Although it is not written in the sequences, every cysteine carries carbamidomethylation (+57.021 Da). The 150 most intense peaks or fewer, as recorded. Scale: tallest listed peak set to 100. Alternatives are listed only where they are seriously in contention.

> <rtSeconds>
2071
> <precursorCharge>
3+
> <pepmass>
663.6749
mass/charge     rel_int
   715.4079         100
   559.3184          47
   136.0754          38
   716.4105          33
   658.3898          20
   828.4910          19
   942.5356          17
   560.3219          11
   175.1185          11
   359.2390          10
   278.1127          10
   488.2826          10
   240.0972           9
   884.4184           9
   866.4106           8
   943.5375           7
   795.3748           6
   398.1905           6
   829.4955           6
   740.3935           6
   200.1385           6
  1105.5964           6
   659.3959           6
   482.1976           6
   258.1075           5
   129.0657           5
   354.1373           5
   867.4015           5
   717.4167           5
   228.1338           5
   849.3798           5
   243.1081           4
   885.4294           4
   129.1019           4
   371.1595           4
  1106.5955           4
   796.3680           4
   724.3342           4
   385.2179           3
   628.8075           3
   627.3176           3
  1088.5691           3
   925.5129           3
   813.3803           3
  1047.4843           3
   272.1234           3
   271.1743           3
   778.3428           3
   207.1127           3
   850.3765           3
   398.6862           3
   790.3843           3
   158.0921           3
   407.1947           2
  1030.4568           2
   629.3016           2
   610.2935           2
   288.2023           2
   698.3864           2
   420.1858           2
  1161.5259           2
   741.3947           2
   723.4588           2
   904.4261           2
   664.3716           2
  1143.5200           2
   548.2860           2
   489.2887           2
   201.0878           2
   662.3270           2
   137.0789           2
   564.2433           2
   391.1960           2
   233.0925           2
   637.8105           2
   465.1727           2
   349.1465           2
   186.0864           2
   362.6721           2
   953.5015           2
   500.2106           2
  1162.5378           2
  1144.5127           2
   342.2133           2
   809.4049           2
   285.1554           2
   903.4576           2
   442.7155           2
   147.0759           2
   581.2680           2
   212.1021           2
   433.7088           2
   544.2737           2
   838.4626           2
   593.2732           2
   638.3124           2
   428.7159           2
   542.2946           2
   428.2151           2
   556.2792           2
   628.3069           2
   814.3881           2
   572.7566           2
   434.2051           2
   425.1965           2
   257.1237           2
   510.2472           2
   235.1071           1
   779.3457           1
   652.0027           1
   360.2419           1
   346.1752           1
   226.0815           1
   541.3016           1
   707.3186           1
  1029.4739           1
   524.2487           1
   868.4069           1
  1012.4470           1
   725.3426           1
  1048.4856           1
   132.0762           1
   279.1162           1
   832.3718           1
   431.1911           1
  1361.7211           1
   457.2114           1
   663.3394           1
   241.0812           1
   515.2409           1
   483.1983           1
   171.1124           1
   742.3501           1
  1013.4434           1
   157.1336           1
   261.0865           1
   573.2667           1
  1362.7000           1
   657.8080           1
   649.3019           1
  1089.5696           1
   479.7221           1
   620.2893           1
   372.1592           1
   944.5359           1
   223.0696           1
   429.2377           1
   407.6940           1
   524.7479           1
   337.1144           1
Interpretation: EQNQKNAAYNLGVAEAIR, 99%
Mods: none
Monoisotopic mass: 1988.0076 Da
Precursor mass error: -2.4 ppm
Neutral mass: 1988.003 Da
Order not shown by the fragments: E1-Q2, N3-Q4
Interpreted peaks: {"136.0754": "Imm-Y", "137.0789": "Imm-Y M+1", "158.0921": "y(1)-NH3", "171.1124": "internal LG", "175.1185": "y(1)", "186.0864": "internal NA", "200.1385": "internal NL-CO", "201.0878": "internal AE", "207.1127": "internal AY-CO", "228.1338": "internal NL", "235.1071": "internal AY", "240.0972": "b(2)-H2O", "241.0812": "b(2)-NH3", "243.1081": "internal QN", "257.1237": "internal NAA", "258.1075": "b(2)", "271.1743": "y(2)-NH3", "272.1234": "internal AEA", "278.1127": "internal YN", "279.1162": "internal YN M+1", "285.1554": "internal NLG", "288.2023": "y(2)", "342.2133": "y(3)-NH3", "354.1373": "b(3)-H2O", "359.2390": "y(3)", "360.2419": "y(3) M+1", "362.6721": "b(6)-H2O²⁺", "385.2179": "internal KNAA", "391.1960": "internal YNL", "398.1905": "b(7)-H2O²⁺", "398.6862": "b(7)-NH3²⁺", "407.1947": "b(7)²⁺", "407.6940": "b(7)²⁺ M+1", "420.1858": "internal NAAY", "433.7088": "b(8)-H2O²⁺", "434.2051": "b(8)-NH3²⁺", "442.7155": "b(8)²⁺", "482.1976": "b(4)-H2O", "483.1983": "b(4)-H2O M+1", "488.2826": "y(4)", "489.2887": "y(4) M+1", "500.2106": "b(4)", "515.2409": "b(9)-H2O²⁺", "524.2487": "b(9)²⁺", "524.7479": "b(9)²⁺ M+1", "542.2946": "y(5)-NH3", "559.3184": "y(5)", "560.3219": "y(5) M+1", "572.7566": "b(10)-NH3²⁺", "581.2680": "b(10)²⁺", "610.2935": "b(5)-H2O", "628.3069": "b(5)", "628.8075": "b(11)-H2O²⁺", "637.8105": "b(11)²⁺", "638.3124": "b(11)²⁺ M+1", "657.8080": "b(12)-NH3²⁺", "658.3898": "y(6)", "659.3959": "y(6) M+1", "698.3864": "y(7)-NH3", "715.4079": "y(7)", "716.4105": "y(7) M+1", "717.4167": "y(7) M+2", "724.3342": "b(6)-H2O", "725.3426": "b(6)-H2O M+1", "742.3501": "b(6)", "795.3748": "b(7)-H2O", "813.3803": "b(7)", "814.3881": "b(7) M+1", "828.4910": "y(8)", "829.4955": "y(8) M+1", "866.4106": "b(8)-H2O", "867.4015": "b(8)-NH3", "868.4069": "b(8)-NH3 M+1", "884.4184": "b(8)", "885.4294": "b(8) M+1", "925.5129": "y(9)-NH3", "942.5356": "y(9)", "943.5375": "y(9) M+1", "944.5359": "y(9) M+2", "1029.4739": "b(9)-H2O", "1030.4568": "b(9)-NH3", "1047.4843": "b(9)", "1048.4856": "b(9) M+1", "1088.5691": "y(10)-NH3", "1089.5696": "y(10)-NH3 M+1", "1105.5964": "y(10)", "1106.5955": "y(10) M+1", "1143.5200": "b(10)-H2O", "1161.5259": "b(10)", "1162.5378": "b(10) M+1", "1361.7211": "y(13)"}

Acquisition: Recorded for this sample: run type: standard. Fragmentation technique: HCD. Origin: chemical peptide synthesis.